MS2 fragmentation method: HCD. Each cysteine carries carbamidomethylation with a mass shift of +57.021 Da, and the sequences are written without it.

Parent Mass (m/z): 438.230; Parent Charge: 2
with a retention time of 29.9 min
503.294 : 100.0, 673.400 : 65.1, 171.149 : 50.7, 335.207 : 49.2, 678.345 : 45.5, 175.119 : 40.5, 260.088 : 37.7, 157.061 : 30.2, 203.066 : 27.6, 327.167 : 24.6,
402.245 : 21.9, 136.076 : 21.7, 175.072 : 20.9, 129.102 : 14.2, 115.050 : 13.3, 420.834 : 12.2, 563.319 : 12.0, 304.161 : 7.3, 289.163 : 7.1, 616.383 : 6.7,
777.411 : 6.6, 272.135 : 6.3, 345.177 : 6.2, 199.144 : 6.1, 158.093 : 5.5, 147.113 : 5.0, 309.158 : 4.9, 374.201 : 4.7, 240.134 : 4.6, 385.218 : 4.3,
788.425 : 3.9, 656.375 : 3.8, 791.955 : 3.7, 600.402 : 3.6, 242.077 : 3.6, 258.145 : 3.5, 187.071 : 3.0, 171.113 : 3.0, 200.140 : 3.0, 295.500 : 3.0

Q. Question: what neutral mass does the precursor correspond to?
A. 874.445 Da, from (m/z − 1.00728) × 2.

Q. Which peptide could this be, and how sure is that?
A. SDGLTLNR
Match probability: 0.90
Alternatives: -

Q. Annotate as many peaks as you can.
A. y1-NH3 (158.09) | int. GL (171.11) | a2 (175.07) | y1 (175.12) | b2 (203.07) | b3-H2O (242.08) | b3 (260.09) | y2-NH3 (272.14) | y2 (289.16) | y3-NH3 (385.22) | y3 (402.25) | y4 (503.29) | y5 (616.38) | y6-NH3 (656.38) | y6 (673.40) | y7 (788.43)

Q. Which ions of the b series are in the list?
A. b2 and b3.

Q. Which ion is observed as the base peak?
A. The ion y4 accounts for m/z 503.294: the last 4 residues (TLNR), charge 1+.

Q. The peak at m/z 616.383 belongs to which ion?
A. The ion y5 gives the peak at m/z 616.383; it corresponds to the last 5 residues (LTLNR), charge 1+.

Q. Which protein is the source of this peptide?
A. Retinoic acid receptor beta (RARB, P10826), residues 287 to 294 (not unique: other genes encoding it, 2).